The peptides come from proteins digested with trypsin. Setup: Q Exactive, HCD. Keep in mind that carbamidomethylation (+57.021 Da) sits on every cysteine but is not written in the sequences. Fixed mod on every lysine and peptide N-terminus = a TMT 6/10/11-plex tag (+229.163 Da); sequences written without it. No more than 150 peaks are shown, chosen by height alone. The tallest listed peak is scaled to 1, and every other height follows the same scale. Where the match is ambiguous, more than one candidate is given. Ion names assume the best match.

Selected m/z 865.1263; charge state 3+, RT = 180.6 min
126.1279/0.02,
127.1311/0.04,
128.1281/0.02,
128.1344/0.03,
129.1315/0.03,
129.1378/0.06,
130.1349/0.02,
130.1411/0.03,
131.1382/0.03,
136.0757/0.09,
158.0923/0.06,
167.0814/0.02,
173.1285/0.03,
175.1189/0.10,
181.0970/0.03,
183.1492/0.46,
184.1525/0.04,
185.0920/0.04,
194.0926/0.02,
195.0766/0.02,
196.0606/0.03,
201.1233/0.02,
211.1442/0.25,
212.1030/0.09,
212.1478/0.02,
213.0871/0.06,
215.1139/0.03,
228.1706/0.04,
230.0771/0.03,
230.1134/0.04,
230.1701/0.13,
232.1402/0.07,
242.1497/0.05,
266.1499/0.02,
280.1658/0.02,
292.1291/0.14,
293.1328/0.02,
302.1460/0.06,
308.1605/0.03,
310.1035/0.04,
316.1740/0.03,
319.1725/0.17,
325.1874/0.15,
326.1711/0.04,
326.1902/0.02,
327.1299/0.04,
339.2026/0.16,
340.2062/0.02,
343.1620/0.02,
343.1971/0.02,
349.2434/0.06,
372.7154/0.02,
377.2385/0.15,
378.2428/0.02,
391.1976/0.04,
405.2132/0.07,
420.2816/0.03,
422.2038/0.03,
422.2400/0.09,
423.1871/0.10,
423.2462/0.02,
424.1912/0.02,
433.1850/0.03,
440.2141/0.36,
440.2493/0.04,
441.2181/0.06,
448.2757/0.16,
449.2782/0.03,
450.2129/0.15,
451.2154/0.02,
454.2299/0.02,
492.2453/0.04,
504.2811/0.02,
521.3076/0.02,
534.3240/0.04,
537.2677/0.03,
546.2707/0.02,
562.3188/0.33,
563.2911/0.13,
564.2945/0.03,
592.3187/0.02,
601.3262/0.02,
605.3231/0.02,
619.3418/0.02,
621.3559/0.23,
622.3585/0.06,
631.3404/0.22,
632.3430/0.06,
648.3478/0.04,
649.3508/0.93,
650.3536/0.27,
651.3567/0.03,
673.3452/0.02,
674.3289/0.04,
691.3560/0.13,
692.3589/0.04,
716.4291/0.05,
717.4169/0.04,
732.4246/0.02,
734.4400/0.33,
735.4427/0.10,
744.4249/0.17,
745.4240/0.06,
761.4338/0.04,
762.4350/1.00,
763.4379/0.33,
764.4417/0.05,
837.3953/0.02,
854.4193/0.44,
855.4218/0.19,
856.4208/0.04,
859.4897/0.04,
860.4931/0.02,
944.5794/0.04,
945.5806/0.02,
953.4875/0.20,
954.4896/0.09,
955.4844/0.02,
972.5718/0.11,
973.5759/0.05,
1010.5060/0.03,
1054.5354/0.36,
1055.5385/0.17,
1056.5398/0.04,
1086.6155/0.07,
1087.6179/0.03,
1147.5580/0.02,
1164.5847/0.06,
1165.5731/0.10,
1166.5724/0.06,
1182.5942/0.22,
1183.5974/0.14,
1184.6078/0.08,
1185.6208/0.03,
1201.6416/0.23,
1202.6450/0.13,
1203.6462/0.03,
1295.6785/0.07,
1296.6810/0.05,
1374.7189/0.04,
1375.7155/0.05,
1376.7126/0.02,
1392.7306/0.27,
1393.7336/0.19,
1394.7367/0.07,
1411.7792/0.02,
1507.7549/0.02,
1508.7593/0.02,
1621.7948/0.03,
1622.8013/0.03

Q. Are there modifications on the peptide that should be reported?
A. The answer is no.

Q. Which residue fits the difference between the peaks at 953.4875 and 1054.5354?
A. The peaks are 101.0479 apart, matching threonine (T) with residue mass 101.0477.

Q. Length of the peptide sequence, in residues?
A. Peptide length = 21 residues.

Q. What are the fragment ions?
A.
126.1279: reporter ion
127.1311: reporter ion
128.1281: reporter ion
128.1344: reporter ion
129.1315: reporter ion
129.1378: reporter ion
130.1349: reporter ion
130.1411: reporter ion
131.1382: reporter ion
136.0757: imm. Y
158.0923: y1-NH3
173.1285: internal-SL-CO
175.1189: y1
183.1492: internal-LP-CO
184.1525: internal-LP-CO 13C
185.0920: internal-DP-CO
201.1233: internal-SL
211.1442: internal-LP
212.1030: internal-QT-H2O
212.1478: internal-LP 13C
213.0871: internal-DP
215.1139: y2-NH3
230.0771: internal-ND
230.1134: internal-QT
230.1701: whole tag
232.1402: y2
242.1497: internal-LQ
292.1291: internal-YQ
293.1328: internal-YQ 13C
302.1460: y3-NH3
319.1725: y3
325.1874: internal-PIN
326.1711: internal-DPL
326.1902: internal-PIN 13C
327.1299: internal-NDP
339.2026: internal-PLQ
340.2062: internal-PLQ 13C
343.1620: internal-IND
343.1971: internal-LQT
349.2434: a1
377.2385: b1
378.2428: b1 13C
391.1976: internal-VYQ
405.2132: internal-YQL
420.2816: a2
433.1850: y4-NH3
440.2141: internal-PIND
440.2493: internal-PLQT
441.2181: internal-PIND 13C
448.2757: b2
449.2782: b2 13C
450.2129: y4
451.2154: y4 13C
454.2299: internal-DPLQ
492.2453: internal-QTVY
504.2811: internal-VYQL
534.3240: a3
537.2677: internal-PINDP
546.2707: y5-NH3
562.3188: b3
563.2911: y5
564.2945: y5 13C
621.3559: a4
622.3585: a4 13C
631.3404: b4-H2O
632.3430: b4-H2O 13C
648.3478: y11(2+)
649.3508: b4
650.3536: internal-PINDPL
651.3567: internal-PINDPL 13C
673.3452: y6-H2O
674.3289: y6-NH3
691.3560: y6
692.3589: y6 13C
734.4400: a5
735.4427: a5 13C
744.4249: b5-H2O
745.4240: b5-H2O 13C
762.4350: b5
763.4379: b5 13C
764.4417: b5 13C2
837.3953: y7-NH3
854.4193: y7
855.4218: y7 13C
856.4208: y7 13C2
859.4897: b6
860.4931: b6 13C
944.5794: a7
945.5806: a7 13C
953.4875: y8
954.4896: y8 13C
955.4844: y8 13C2
972.5718: b7
973.5759: b7 13C
1054.5354: y9
1055.5385: y9 13C
1056.5398: y9 13C2
1086.6155: b8
1087.6179: b8 13C
1164.5847: y10-H2O
1165.5731: y10-NH3
1166.5724: y10-NH3 13C
1182.5942: y10
1183.5974: y10 13C
1184.6078: y10 13C2
1185.6208: y10 13C3
1201.6416: b9
1202.6450: b9 13C
1203.6462: b9 13C2
1295.6785: y11
1296.6810: y11 13C
1374.7189: y12-H2O
1375.7155: y12-NH3
1376.7126: y12-NH3 13C
1392.7306: y12
1393.7336: y12 13C
1394.7367: y12 13C2
1411.7792: b11
1507.7549: y13
1508.7593: y13 13C
1621.7948: y14
1622.8013: y14 13C

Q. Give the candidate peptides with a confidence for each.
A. FANSLPINDPLQTVYQLMSGR
Reliability: 99%

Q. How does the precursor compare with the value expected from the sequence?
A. Error in ppm: -0.1 (calculated m/z 865.1264).

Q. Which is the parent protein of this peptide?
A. Protein transport protein Sec16A (SEC16A, O15027), residues 1665 to 1685.

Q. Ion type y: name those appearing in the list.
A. y1, y2, y3, y4, y5, y6, y7, y8, y9, y10, y11, y12, y13 and y14.

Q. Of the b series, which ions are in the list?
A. b1, b2, b3, b4, b5, b6, b7, b8, b9 and b11.